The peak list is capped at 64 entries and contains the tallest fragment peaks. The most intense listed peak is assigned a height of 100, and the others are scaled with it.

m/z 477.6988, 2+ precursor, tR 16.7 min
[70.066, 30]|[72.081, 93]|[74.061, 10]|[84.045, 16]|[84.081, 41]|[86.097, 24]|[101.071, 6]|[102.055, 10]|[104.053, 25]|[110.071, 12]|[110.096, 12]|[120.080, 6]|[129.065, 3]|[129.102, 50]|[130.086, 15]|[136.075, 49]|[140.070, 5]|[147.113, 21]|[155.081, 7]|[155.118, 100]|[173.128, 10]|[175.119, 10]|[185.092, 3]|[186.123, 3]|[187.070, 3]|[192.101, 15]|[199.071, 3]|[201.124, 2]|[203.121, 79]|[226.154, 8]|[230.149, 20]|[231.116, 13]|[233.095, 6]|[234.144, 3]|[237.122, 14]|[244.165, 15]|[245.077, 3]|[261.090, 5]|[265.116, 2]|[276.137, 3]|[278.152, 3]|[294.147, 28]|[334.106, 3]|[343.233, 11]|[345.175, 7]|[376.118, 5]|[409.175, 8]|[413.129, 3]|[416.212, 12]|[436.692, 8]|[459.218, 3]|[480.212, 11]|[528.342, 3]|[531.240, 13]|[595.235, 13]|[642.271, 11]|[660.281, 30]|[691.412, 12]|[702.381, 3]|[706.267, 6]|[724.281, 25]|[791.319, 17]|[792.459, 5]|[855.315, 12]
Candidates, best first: {"VMEDADM[Oxidation]K": "almost certain, 99%"}
PTMs: oxidation on M7 | Formula: C37H63N9O16S2 | Calculated monoisotopic mass: 953.3834 Da | Cleavages seen: 7 of 7 | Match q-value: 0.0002 | Precursor neutral mass: 953.383 Da | Order not shown by the fragments: none
Ions assigned: 147.11 -> y1; 294.15 -> y2; 409.18 -> y3; 480.21 -> y4; 595.24 -> y5; 724.28 -> y6; 855.32 -> y7; 231.12 -> b2; 129.10 -> y1-H2O; 130.09 -> y1-NH3; 230.15 -> y2-CH4SO; 276.14 -> y2-H2O; 345.18 -> y3-CH4SO; 416.21 -> y4-CH4SO; 531.24 -> y5-CH4SO; 660.28 -> y6-CH4SO; 706.27 -> y6-H2O; 791.32 -> y7-CH4SO; 203.12 -> a2; 334.11 -> int(ADM[Oxidation]); 376.12 -> int(MED); 72.08 -> immonium V; 84.05 -> immonium E-H2O; 84.08 -> immonium K-NH3; 102.06 -> immonium E; 104.05 -> immonium M

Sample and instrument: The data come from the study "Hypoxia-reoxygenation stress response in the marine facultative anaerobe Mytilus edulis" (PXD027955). Organism(s): Mytilus edulis. The enzyme used for digestion was trypsin. Mass spectrometer used: Q Exactive.